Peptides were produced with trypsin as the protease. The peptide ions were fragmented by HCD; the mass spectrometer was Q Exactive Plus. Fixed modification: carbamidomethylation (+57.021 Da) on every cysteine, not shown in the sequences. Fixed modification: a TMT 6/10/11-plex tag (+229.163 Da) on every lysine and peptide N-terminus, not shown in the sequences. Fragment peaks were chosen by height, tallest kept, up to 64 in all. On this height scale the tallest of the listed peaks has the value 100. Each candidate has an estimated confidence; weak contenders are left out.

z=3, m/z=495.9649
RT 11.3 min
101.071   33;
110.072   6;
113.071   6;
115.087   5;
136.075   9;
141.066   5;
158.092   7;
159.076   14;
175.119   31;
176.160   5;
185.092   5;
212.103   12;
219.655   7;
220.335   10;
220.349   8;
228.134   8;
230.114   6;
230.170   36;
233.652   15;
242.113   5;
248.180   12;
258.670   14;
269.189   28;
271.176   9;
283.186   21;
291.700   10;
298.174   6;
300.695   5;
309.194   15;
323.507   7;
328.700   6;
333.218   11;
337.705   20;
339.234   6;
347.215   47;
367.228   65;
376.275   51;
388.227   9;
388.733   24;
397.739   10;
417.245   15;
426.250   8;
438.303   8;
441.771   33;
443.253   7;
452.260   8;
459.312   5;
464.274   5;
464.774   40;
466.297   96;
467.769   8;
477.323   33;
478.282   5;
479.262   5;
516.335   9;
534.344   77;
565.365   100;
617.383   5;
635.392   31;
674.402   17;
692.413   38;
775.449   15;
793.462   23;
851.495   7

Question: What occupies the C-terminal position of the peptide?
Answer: It is lysine (K).

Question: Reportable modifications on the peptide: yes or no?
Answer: No, nothing to report.

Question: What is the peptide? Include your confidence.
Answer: {"HVVQTGTGTK": "secure"}

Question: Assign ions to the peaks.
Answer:
101.07 → immonium Q
110.07 → immonium H
141.07 → TG-H2O internal
159.08 → TG internal
212.10 → QT-H2O internal
228.13 → VQ internal
230.11 → QT internal
230.17 → whole tag
233.65 → b2++
258.67 → y3-H2O++
283.19 → b3++
309.19 → y4-H2O++
337.71 → y5-H2O++
339.23 → a1
347.22 → b4++
367.23 → b1
376.28 → y1
388.23 → y6-H2O++
388.73 → b5-H2O++
397.74 → b5++
417.25 → b6-H2O++
426.25 → b6++
438.30 → a2
452.26 → y7-H2O++
459.31 → y2-H2O
466.30 → b2
467.77 → b7-H2O++
477.32 → y2
516.34 → y3-H2O
534.34 → y3
565.37 → b3
617.38 → y4-H2O
635.39 → y4
674.40 → y5-H2O
692.41 → y5
775.45 → y6-H2O
793.46 → y6
851.50 → b6